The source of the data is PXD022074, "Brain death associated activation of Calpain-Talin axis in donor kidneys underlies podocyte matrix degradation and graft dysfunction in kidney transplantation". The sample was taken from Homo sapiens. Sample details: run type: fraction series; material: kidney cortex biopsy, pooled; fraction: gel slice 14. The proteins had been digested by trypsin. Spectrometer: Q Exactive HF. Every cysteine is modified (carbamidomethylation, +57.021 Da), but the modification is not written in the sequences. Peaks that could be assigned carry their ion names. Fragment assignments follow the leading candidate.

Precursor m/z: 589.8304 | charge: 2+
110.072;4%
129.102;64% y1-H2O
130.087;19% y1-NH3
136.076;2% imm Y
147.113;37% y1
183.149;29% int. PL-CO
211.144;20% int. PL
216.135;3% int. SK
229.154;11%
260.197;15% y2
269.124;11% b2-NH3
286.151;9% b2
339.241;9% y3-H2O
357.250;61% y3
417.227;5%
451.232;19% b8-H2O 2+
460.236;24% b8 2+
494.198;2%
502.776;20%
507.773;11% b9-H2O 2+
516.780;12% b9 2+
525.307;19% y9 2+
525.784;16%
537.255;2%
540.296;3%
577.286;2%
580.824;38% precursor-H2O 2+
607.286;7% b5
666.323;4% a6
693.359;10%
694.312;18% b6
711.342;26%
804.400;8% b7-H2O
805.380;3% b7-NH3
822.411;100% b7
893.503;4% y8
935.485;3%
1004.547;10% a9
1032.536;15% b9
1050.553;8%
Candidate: ERYSASKPLK (99%)
PTMs: none; Calculated mass: 1177.6455 Da; Error: +0.6 ppm; Intensity explained: 83%; Bond coverage: 7 of 9; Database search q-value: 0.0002; Residues whose order the peaks leave open: Y3-A5